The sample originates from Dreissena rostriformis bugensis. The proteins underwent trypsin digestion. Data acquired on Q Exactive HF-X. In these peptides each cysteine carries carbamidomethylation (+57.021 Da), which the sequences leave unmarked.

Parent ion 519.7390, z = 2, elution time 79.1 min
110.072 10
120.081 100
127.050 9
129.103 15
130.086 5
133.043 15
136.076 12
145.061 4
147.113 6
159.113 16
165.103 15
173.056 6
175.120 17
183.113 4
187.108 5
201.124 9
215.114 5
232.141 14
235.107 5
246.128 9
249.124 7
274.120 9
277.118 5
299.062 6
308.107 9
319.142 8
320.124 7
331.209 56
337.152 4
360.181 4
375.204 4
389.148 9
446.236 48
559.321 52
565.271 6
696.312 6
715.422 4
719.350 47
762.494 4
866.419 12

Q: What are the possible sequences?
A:
1. GDFCIDVGR - near certain

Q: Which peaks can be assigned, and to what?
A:
120.081  imm(F)
133.043  imm(C(cam))
145.061  a2
173.056  b2
175.120  y1
215.114  y2-NH3
232.141  y2
308.107  FC internal
320.124  b3
331.209  y3
360.181  y6^2+
389.148  CID internal
446.236  y4
559.321  y5
719.350  y6
866.419  y7

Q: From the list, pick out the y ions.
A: y1, y2, y3, y4, y5, y6 and y7.